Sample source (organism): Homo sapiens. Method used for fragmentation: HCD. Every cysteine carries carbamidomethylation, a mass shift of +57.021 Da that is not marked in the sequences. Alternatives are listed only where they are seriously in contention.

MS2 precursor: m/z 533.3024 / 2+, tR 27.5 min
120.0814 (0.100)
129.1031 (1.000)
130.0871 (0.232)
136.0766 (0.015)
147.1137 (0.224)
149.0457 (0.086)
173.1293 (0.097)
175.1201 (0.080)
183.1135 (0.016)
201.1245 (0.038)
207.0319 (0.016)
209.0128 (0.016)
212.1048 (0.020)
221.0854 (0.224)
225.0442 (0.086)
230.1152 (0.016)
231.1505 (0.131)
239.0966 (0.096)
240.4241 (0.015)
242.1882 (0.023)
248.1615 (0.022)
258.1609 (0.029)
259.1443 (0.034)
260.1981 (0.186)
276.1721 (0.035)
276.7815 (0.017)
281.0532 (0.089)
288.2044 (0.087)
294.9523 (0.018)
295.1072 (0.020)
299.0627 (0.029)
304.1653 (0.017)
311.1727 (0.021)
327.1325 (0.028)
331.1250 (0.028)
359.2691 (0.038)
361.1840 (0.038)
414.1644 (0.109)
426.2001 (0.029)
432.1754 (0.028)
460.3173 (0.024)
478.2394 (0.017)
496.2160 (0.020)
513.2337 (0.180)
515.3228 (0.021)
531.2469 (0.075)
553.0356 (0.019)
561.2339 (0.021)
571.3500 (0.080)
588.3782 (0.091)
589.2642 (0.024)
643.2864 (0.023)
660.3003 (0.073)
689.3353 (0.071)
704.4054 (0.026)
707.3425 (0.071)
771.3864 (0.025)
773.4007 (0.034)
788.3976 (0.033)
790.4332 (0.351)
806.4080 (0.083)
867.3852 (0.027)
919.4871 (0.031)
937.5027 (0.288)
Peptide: KFSDQTVIK, probability 99%
Modified residues: none | Elemental formula: C48H80N12O15 | Protein's organism: Homo sapiens | Residues whose order the peaks leave open: S3-D4
Identified fragments:
120.0814 (0.100) imm F
129.1031 (1.000) y1-H2O
130.0871 (0.232) y1-NH3
136.0766 (0.015) unknown
147.1137 (0.224) y1
149.0457 (0.086) unknown
173.1293 (0.097) TV-CO internal
175.1201 (0.080) unknown
183.1135 (0.016) TV-H2O internal
201.1245 (0.038) TV internal
207.0319 (0.016) unknown
209.0128 (0.016) unknown
212.1048 (0.020) QT-H2O internal
221.0854 (0.224) unknown
225.0442 (0.086) unknown
230.1152 (0.016) QT internal
231.1505 (0.131) unknown
239.0966 (0.096) unknown
240.4241 (0.015) unknown
242.1882 (0.023) y2-H2O
248.1615 (0.022) unknown
258.1609 (0.029) b2-H2O
259.1443 (0.034) b2-NH3
260.1981 (0.186) y2
276.1721 (0.035) b2
276.7815 (0.017) unknown
281.0532 (0.089) unknown
288.2044 (0.087) unknown
294.9523 (0.018) unknown
295.1072 (0.020) unknown
299.0627 (0.029) unknown
304.1653 (0.017) unknown
311.1727 (0.021) unknown
327.1325 (0.028) unknown
331.1250 (0.028) SDQ internal
359.2691 (0.038) y3
361.1840 (0.038) unknown
414.1644 (0.109) unknown
426.2001 (0.029) unknown
432.1754 (0.028) SDQT internal
460.3173 (0.024) y4
478.2394 (0.017) b4
496.2160 (0.020) unknown
513.2337 (0.180) unknown
515.3228 (0.021) unknown
531.2469 (0.075) unknown
553.0356 (0.019) unknown
561.2339 (0.021) unknown
571.3500 (0.080) y5-NH3
588.3782 (0.091) y5
589.2642 (0.024) b5-NH3
643.2864 (0.023) unknown
660.3003 (0.073) unknown
689.3353 (0.071) b6-H2O
704.4054 (0.026) unknown
707.3425 (0.071) b6
771.3864 (0.025) unknown
773.4007 (0.034) y7-NH3
788.3976 (0.033) b7-H2O
790.4332 (0.351) y7
806.4080 (0.083) b7
867.3852 (0.027) unknown
919.4871 (0.031) b8
937.5027 (0.288) y8